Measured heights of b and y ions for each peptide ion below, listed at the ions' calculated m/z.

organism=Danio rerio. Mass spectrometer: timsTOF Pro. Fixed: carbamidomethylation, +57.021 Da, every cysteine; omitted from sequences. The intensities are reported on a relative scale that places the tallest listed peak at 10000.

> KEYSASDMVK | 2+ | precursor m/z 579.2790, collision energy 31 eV
```
579.28: 10000 "y5"
579.28: 4180 "b5"
258.14: 2944 "b2"
377.22: 2107 "y3"
508.24: 2107 "b4"
1011.45: 2107 "b9"
492.25: 1973 "y4"
900.41: 1907 "y8"
781.34: 1572 "b7"
650.32: 1472 "y6"
421.21: 1204 "b3"
912.38: 1137 "b8"
246.18: 1104 "y2"
737.35: 936 "y7"
666.31: 803 "b6"
1029.46: 769 "y9"
```

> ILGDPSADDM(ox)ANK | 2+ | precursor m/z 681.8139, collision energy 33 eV
```
227.18: 10000 "b2"
709.28: 9551 "y6"
284.20: 8955 "b3"
964.40: 8208 "y9"
479.23: 6567 "y4"
594.26: 6270 "y5"
867.35: 6118 "y8"
780.32: 5972 "y7"
884.40: 4775 "b9"
332.19: 4031 "y3"
1136.45: 4031 "y11"
261.16: 3284 "y2"
1249.54: 3284 "y12"
399.22: 3135 "b4"
1079.43: 2837 "y10"
496.28: 2686 "b5"
```

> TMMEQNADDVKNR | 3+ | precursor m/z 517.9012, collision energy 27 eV
```
594.78: 10000 "y10(2+)"
516.33: 9644 "y4"
631.35: 9082 "y5"
746.38: 8877 "y6"
660.30: 8672 "y11(2+)"
817.42: 6631 "y7"
493.18: 6582 "b4"
417.26: 6328 "y3"
364.14: 4695 "b3"
466.23: 4285 "y8(2+)"
931.46: 4236 "y8"
316.18: 3623 "y5(2+)"
725.82: 3315 "y12(2+)"
409.21: 3215 "y7(2+)"
530.26: 3164 "y9(2+)"
289.16: 3062 "y2"
621.24: 2908 "b5"
373.69: 2449 "y6(2+)"
1059.52: 2194 "y9"
258.67: 1735 "y4(2+)"
689.29: 1021 "b12(2+)"
1319.60: 1021 "y11"
735.28: 919 "b6"
233.10: 612 "b2"
1188.56: 510 "y10"
806.32: 459 "b7"
1377.58: 459 "b12"
```

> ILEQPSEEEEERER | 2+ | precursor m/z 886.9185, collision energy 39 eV
```
589.31: 10000 "y4"
304.16: 9766 "y2"
356.22: 9536 "b3"
718.35: 7207 "y5"
460.26: 6978 "y3"
484.28: 6279 "b4"
847.39: 3022 "y6"
1289.56: 2094 "y10"
```

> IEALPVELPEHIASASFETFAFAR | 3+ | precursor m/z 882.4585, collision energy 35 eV
```
427.26: 10000 "b4"
314.17: 9028 "b3"
1110.06: 6118 "y20(2+)"
611.33: 3879 "y5"
750.41: 3879 "b14(2+)"
947.48: 3582 "y17(2+)"
1091.56: 3582 "b20(2+)"
890.94: 3359 "y16(2+)"
524.31: 3284 "b5"
1202.12: 3284 "y22(2+)"
1233.59: 3135 "y11"
243.13: 2986 "b2"
712.38: 2910 "y6"
1012.00: 2837 "y18(2+)"
671.37: 2761 "b12(2+)"
1266.64: 2388 "y23(2+)"
752.42: 2239 "b7"
841.42: 2015 "y7"
464.26: 1940 "y4"
1304.63: 1716 "y12"
777.89: 1493 "y14(2+)"
1075.52: 1493 "y9"
865.50: 1418 "b8"
```

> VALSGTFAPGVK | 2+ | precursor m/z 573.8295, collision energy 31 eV
```
863.46: 10000 "y9"
976.55: 9165 "y10"
776.43: 4722 "y8"
1047.58: 4307 "y11"
719.41: 3750 "y7"
400.26: 3193 "y4"
1000.55: 3057 "b11"
```

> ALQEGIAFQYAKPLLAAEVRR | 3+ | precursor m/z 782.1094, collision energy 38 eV
```
867.00: 10000 "y15(2+)"
952.05: 5024 "y17(2+)"
831.48: 4395 "y14(2+)"
1016.57: 3748 "y18(2+)"
313.19: 3386 "b3"
757.94: 3152 "y13(2+)"
1080.60: 2373 "y19(2+)"
923.54: 1886 "y16(2+)"
499.25: 1570 "b5"
693.91: 1450 "y12(2+)"
512.82: 1323 "y9(2+)"
442.23: 991 "b4"
612.38: 969 "y11(2+)"
576.86: 923 "y10(2+)"
612.34: 900 "b6"
701.41: 648 "y6"
683.37: 613 "b7"
430.29: 579 "y3"
1024.63: 544 "y9"
559.33: 510 "y4"
351.21: 487 "y6(2+)"
958.50: 441 "b9"
1121.56: 407 "b10"
407.75: 396 "y7(2+)"
814.49: 384 "y7"
315.69: 349 "y5(2+)"
709.38: 338 "b13(2+)"
1007.55: 338 "b19(2+)"
927.57: 315 "y8"
830.44: 292 "b8"
215.65: 287 "y3(2+)"
331.22: 275 "y2"
280.17: 269 "y4(2+)"
857.98: 241 "b16(2+)"
1223.76: 241 "y11"
1085.60: 229 "b20(2+)"
1137.14: 224 "y20(2+)"
630.37: 212 "y5"
464.29: 201 "y8(2+)"
1661.95: 195 "y14"
1152.72: 120 "y10"
1386.82: 115 "y12"
1192.60: 109 "b11"
822.46: 52 "b15(2+)"
```

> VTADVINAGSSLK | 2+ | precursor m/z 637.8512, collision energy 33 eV
```
789.45: 10000 "y8"
676.36: 7651 "y7"
562.32: 4573 "y6"
387.19: 3718 "b4"
1074.58: 3206 "y11"
347.23: 3035 "y3"
491.28: 2820 "y5"
888.51: 2607 "y9"
599.34: 2563 "b6"
260.20: 2435 "y2"
434.26: 2179 "y4"
272.16: 2136 "b3"
486.26: 1923 "b5"
713.38: 1154 "b7"
1003.54: 1025 "y10"
928.47: 940 "b10"
841.44: 470 "b9"
1175.63: 470 "y12"
1015.51: 385 "b11"
```

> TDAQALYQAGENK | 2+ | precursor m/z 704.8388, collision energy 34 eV
```
809.38: 10000 "y7"
416.18: 8599 "b4"
646.32: 6299 "y6"
447.22: 6201 "y4"
891.42: 5200 "b8"
288.12: 4700 "b3"
261.16: 4600 "y2"
487.21: 4500 "b5"
993.50: 4099 "y9"
922.46: 3601 "y8"
217.08: 3301 "b2"
390.20: 2700 "y3"
962.46: 2700 "b9"
518.26: 2400 "y5"
600.30: 2400 "b6"
1121.56: 1100 "y10"
763.36: 1000 "b7"
1019.48: 900 "b10"
1262.56: 900 "b12"
```

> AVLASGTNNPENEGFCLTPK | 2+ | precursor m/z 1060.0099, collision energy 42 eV
```
355.23: 10000 "b4"
618.33: 7939 "y5"
244.17: 7451 "y2"
345.21: 5688 "y3"
828.42: 5688 "b9"
822.42: 5293 "y7"
600.34: 4805 "b7"
284.20: 4412 "b3"
714.38: 4216 "b8"
442.27: 4119 "b5"
458.30: 4019 "y4"
499.29: 3530 "b6"
1291.60: 3530 "y11"
1054.52: 2844 "b11"
1297.60: 2255 "b13"
1519.68: 2255 "y13"
1405.64: 2059 "y12"
951.46: 1863 "y8"
1065.50: 1863 "y9"
1168.56: 980 "b12"
1194.55: 980 "y10"
765.40: 883 "y6"
```

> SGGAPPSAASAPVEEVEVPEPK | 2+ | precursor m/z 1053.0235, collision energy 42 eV
```
470.26: 10000 "y4"
244.17: 6328 "y2"
569.33: 4795 "y5"
625.29: 4285 "b8"
373.21: 4185 "y3"
467.22: 3469 "b6"
854.40: 3469 "b11"
696.33: 3367 "b9"
797.44: 3164 "y7"
370.17: 2959 "b5"
1055.53: 2959 "y9"
1251.65: 2041 "y11"
273.12: 1938 "b4"
926.48: 1531 "y8"
554.26: 1428 "b7"
1322.68: 1224 "y12"
698.37: 1122 "y6"
1409.72: 1122 "y13"
783.36: 919 "b10"
1179.56: 919 "b14"
1480.75: 919 "y14"
```